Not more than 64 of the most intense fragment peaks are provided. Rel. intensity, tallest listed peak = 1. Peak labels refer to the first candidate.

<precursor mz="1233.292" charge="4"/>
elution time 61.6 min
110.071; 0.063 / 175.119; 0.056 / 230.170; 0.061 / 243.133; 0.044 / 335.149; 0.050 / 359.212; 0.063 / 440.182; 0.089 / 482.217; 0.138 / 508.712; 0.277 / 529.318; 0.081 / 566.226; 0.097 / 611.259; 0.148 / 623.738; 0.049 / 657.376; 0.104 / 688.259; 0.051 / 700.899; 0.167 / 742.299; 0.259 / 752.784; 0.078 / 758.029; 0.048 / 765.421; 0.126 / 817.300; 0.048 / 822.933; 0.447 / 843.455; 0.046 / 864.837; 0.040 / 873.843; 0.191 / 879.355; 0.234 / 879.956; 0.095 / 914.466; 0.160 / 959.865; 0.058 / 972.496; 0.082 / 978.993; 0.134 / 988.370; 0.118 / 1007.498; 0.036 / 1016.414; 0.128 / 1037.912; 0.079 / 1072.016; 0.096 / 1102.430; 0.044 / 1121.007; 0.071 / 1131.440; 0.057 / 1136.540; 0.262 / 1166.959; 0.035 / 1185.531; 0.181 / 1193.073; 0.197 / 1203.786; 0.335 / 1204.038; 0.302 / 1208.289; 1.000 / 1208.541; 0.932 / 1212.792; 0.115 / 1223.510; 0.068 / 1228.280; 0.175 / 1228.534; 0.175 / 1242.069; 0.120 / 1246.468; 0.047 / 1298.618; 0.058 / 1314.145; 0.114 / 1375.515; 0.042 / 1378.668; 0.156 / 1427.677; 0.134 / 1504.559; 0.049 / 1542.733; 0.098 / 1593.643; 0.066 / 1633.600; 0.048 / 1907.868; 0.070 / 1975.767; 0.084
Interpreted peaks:
* 175.119 = y1
* 335.149 = y2
* 482.217 = y3
* 611.259 = y4
* 742.299 = y5
* 879.355 = y6
* 440.182 = y6(2+)
* 1016.414 = y7
* 508.712 = y7(2+)
* 1131.440 = y8
* 566.226 = y8(2+)
* 1246.468 = y9
* 623.738 = y9(2+)
* 1375.515 = y10
* 688.259 = y10(2+)
* 1504.559 = y11
* 752.784 = y11(2+)
* 1633.600 = y12
* 817.300 = y12(2+)
* 873.843 = y13(2+)
* 959.865 = y15(2+)
* 1975.767 = y16
* 988.370 = y16(2+)
* 1037.912 = y17(2+)
* 1102.430 = y18(2+)
* 1166.959 = y19(2+)
* 359.212 = b1
* 529.318 = b3
* 657.376 = b4
* 843.455 = b5
* 972.496 = b6
* 700.899 = b8(2+)
* 765.421 = b9(2+)
* 822.933 = b10(2+)
* 879.956 = b11(2+)
* 1121.007 = b15(2+)
* 1185.531 = b16(2+)
* 1242.069 = b17(2+)
* 1298.618 = b18(2+)
* 864.837 = y13-H2O(2+)
* 1593.643 = y27-H3PO4(2+)
* 914.466 = b12-H3PO4(2+)
* 978.993 = b13-H3PO4(2+)
* 1007.498 = b14-H3PO4(2+)
* 1072.016 = b15-H3PO4(2+)
* 1136.540 = b16-H3PO4(2+)
* 1193.073 = b17-H3PO4(2+)
* 1314.145 = b19-H3PO4(2+)
* 1378.668 = b20-H3PO4(2+)
* 1542.733 = b24-H3PO4(2+)
* 1208.289 = prec-H3PO4(4+)
* 1228.280 = prec-H2O(4+)
* 1228.534 = prec-NH3(4+)
* 243.133 = internal EI
* 110.071 = immonium H
* 230.170 = intact tag
* 1208.541 = prec-H3PO4(4+)+i
Proposed peptide: [+229.1629]-EGIQWEAK[+229.1629]EDNS[+79.9663]EGEEILEEVGGDLEEEDDHHMEFC[+57.0215]R via the M+2 peak 0.99
Chemical formula: C198[13C]8H310N51[15N]2O81PS2
Intensity explained: 88%
From protein: Chromodomain-helicase-DNA-binding protein 4 (CHD4, Q14839)
Protein positions: 417-453
Neutral mass: 4929.139 Da (M+2 peak)
Residues the ladder does not order: G2-I3, A7-K8, S12-E15, G23-D24

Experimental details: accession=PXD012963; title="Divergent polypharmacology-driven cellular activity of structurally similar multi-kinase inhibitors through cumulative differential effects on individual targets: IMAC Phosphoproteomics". Sample from Homo sapiens. Conditions of this sample: strain: NCI-H1155; material: cells; health: lung cancer cell line; dose: 1 µM; time: 3 h; extract: IMAC phosphopeptide enrichment; tmt channels: DMSO vehicle, foretinib, cabozantinib (duplicates each). The digest was prepared with trypsin. The instrument used was Q Exactive.